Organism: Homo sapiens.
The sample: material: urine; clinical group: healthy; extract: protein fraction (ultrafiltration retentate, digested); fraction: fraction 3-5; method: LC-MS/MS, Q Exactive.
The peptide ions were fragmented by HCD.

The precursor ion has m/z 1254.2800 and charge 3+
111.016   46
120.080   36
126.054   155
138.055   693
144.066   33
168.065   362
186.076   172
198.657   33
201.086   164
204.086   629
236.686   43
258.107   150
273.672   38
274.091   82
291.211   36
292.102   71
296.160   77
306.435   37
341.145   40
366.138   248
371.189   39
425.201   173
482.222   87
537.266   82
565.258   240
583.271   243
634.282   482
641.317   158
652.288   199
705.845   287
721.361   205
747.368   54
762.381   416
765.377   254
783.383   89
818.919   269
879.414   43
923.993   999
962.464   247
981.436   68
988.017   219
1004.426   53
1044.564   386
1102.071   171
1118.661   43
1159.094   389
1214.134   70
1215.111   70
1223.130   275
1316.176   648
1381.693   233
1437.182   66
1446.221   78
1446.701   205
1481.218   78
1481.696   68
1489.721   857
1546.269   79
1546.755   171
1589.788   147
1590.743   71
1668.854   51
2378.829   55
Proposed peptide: (pyro)-QIAEGTSISEMWQNDLQPLLIERYPGSPGSYAAR (99%)
Mods: cyclisation to pyroglutamate on the N-terminus
Elemental formula: C166H254N44O54S
Mass error: -0.6 ppm
Matched intensity: 66%
Organism: Homo sapiens
Ions assigned:
201.09	internal AE
258.11	internal AEG
296.16	b3
371.19	internal IAEG
425.20	b4
482.22	b5
565.26	b6-H2O
583.27	b6
641.32	y12 2+
652.29	b7-H2O
705.85	y13 2+
721.36	y7
762.38	y14 2+
765.38	b8-H2O
783.38	b8
818.92	y15 2+
923.99	y17 2+
962.46	y10
981.44	b10-H2O
988.02	y18 2+
1044.56	y19 2+
1102.07	y20 2+
1159.09	y21 2+
1214.13	y22-H2O 2+
1223.13	y22 2+
1316.18	y23 2+
1381.69	y24 2+
1437.18	y25-H2O 2+
1446.22	y25 2+
1481.22	y26-NH3 2+
1489.72	y26 2+
1546.27	y27 2+
1589.79	y28 2+